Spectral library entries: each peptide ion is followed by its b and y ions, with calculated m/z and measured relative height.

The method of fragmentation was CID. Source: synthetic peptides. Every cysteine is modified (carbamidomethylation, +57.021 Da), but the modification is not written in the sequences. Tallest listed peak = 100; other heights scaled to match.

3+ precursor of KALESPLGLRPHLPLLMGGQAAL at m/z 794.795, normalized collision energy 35
265.153 1 b5++
274.176 1 y3
313.223 1 b3
370.221 1 b7++
398.732 1 b8++
402.235 1 y4
442.266 4 b4
455.274 1 b9++
459.256 2 y5
516.278 12 y6
529.298 2 b5
533.324 12 b10++
647.318 10 y7
650.380 13 b12++
659.371 3 y13++
706.922 100 b13++
737.422 2 y14++
739.435 8 b7
755.449 3 b14++
760.402 14 y8
811.991 20 b15++
822.474 4 y16++
868.533 65 b16++
873.486 2 y9
879.016 3 y17++
909.540 3 b9
927.543 12 y18++
934.053 77 b17++
962.564 25 b18++
970.539 34 y10
991.074 29 b19++
1035.580 10 y20++
1055.104 48 b20++
1065.641 2 b10
1083.623 9 y11
1090.622 35 b21++
1092.122 31 y21++
1126.141 38 b22++
1127.641 40 y22++
1162.694 1 b11
1220.682 1 y12
1317.735 3 y13
1412.837 1 b13
1473.836 1 y14

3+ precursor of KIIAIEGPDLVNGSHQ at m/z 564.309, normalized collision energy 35
178.139 1 b3++
186.087 1 y3++
242.186 6 b2
270.199 2 b5++
271.620 3 y5++
284.135 4 y2
321.154 5 y6++
334.721 2 b6++
355.270 7 b3
363.231 1 b7++
371.167 5 y3
377.696 4 y7++
426.307 10 b4
428.189 18 y4
435.209 2 y8++
469.271 11 b9++
483.736 12 y9++
512.246 33 y10++
525.813 27 b10++
539.392 42 b5
542.232 80 y5
575.348 7 b11++
576.768 29 y11++
632.369 18 b12++
633.310 9 y12++
641.300 24 y6
660.880 8 b13++
668.434 13 b6
668.828 13 y13++
704.396 7 b14++
725.370 13 y14++
725.456 13 b7
772.925 100 b15++
781.912 12 y15++
822.508 1 b8
869.411 10 y8
937.535 9 b9
966.464 1 y9
1023.485 2 y10
1050.619 5 b10
1149.688 1 b11
1263.731 1 b12
1320.752 1 b13

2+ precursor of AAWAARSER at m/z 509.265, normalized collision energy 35
175.119 60 y1
274.151 1 y4++
304.162 5 y2
314.172 8 b6++
329.161 25 b3
345.188 11 y6++
391.194 21 y3
400.198 36 b4
422.209 4 b8++
438.228 53 y7++
471.235 17 b5
473.746 10 y8++
547.295 4 y4
618.332 17 y5
627.336 19 b6
689.369 20 y6
714.368 5 b7
843.411 100 b8
875.448 2 y7

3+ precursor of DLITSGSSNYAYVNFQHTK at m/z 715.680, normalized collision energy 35
229.118 17 b2
248.160 1 y2
257.143 1 y4++
342.202 25 b3
385.219 1 y3
387.698 1 y6++
437.233 1 y7++
443.250 14 b4
513.278 4 y4
530.282 8 b5
587.304 3 b6
635.814 1 y10++
660.346 1 y5
674.336 3 b7
692.836 11 y11++
736.352 12 y12++
761.368 2 b8
774.389 2 y6
779.868 24 y13++
808.379 98 y14++
851.895 100 y15++
1036.521 1 y8
1038.474 1 b10
1107.558 1 y9
1109.511 1 b11
1270.621 1 y10
1272.574 1 b12
1384.664 1 y11

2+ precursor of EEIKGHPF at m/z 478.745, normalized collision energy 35
166.086 5 y1
250.639 1 b4++
259.092 9 b2
263.139 100 y2
279.150 1 b5++
293.161 1 y5++
347.680 1 b6++
349.703 23 y6++
372.177 2 b3
396.206 55 b7++
414.224 7 y7++
457.219 23 y4
500.271 1 b4
557.293 1 b5
585.314 12 y5
694.352 58 b6
698.398 18 y6
791.405 4 b7
827.441 1 y7

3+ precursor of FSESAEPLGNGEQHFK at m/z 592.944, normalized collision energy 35
216.124 1 y3++
235.108 9 b2
280.153 1 y4++
294.181 1 y2
364.150 1 b3
373.185 1 y6++
430.206 3 y7++
431.240 2 y3
451.182 5 b4
458.717 2 y8++
515.259 3 y9++
522.219 3 b5
559.299 1 y4
563.786 19 y10++
628.307 7 y11++
651.262 3 b6
663.826 25 y12++
688.341 1 y5
707.341 53 y13++
742.326 1 b14++
745.363 2 y6
748.315 1 b7
771.863 100 y14++
815.379 39 y15++
815.860 39 b15++
859.406 1 y7
861.399 1 b8
916.427 3 y8
918.420 1 b9
1029.511 1 y9
1032.463 1 b10
1126.564 2 y10
1218.527 1 b12
1255.607 1 y11
1326.644 1 y12
1346.586 1 b13

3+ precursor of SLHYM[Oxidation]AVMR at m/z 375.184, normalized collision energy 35
153.583 1 y2++
175.119 27 y1
201.123 11 b2
203.118 7 y3++
251.126 4 b4++
306.159 100 y2
312.154 10 y5++
324.644 23 b5++
338.182 28 b3
360.163 44 b6++
393.685 10 y6++
405.228 49 y3
409.697 24 b7++
462.215 82 y7++
475.217 8 b8++
476.265 46 y4
501.246 5 b4
518.757 17 y8++
623.300 1 y5
648.281 7 b5
719.318 23 b6
786.364 1 y6
818.387 1 b7

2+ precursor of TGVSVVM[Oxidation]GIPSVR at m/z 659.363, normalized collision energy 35
258.145 1 b3
274.187 1 y2
345.177 2 b4
361.219 2 y3
388.210 1 y7++
437.744 1 y8++
444.245 3 b5
458.272 100 y4
487.279 1 y9++
530.795 4 y10++
543.314 5 b6
571.356 3 y5
580.329 2 y11++
628.378 14 y6
690.349 3 b7
747.371 2 b8
775.413 13 y7
860.455 61 b9
874.482 22 y8
957.507 2 b10
973.550 3 y9
1044.539 1 b11
1060.582 6 y10
1143.608 3 b12
1159.650 1 y11
1216.672 1 y12